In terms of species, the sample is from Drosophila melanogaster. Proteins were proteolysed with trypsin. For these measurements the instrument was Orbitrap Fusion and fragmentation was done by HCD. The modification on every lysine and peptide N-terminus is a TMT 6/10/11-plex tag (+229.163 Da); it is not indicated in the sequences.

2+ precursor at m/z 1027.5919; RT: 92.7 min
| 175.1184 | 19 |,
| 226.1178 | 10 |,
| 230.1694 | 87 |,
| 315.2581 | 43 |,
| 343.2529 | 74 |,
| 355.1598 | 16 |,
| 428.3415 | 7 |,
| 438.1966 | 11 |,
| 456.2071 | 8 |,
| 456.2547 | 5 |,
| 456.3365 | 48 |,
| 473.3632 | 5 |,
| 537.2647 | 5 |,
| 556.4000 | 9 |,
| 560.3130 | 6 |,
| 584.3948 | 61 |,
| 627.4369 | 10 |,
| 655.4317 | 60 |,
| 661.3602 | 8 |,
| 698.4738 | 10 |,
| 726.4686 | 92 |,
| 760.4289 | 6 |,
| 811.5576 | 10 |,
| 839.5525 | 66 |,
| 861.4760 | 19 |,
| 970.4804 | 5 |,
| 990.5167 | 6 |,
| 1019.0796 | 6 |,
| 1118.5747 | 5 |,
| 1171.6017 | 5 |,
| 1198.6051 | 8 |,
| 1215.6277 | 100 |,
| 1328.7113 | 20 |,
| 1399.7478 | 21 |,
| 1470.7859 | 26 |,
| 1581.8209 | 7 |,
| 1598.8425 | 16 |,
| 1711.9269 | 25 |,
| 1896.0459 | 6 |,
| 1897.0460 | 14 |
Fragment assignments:
175.1184 y1
226.1178 PQ internal
230.1694 cleaved tag
315.2581 a1
343.2529 b1
355.1598 PQE internal
428.3415 a2
456.2071 PQET internal
456.2547 y4-NH3
456.3365 b2
556.4000 a3
560.3130 y5
584.3948 b3
627.4369 a4
655.4317 b4
661.3602 y6
698.4738 a5
726.4686 b5
760.4289 y7
811.5576 a6
839.5525 b6
861.4760 y8
990.5167 y9
1019.0796 precursor-NH3 2+
1118.5747 y10
1198.6051 y11-NH3
1215.6277 y11
1328.7113 y12
1399.7478 y13
1470.7859 y14
1581.8209 y15-NH3
1598.8425 y15
1711.9269 y16
Hits:
* ILQAALPQETVTSNIAR - near certain
Modifications: only the fixed ones; Theoretical neutral mass: 2053.1734 Da; Intensity explained: 95%; Cleavages seen: 13 of 16; From protein: Translation initiation factor eIF2B subunit beta (eIF2Bbeta, O76863); Protein positions: 60-76; Species: Drosophila melanogaster; Order not fixed by the main ion series: S13-A16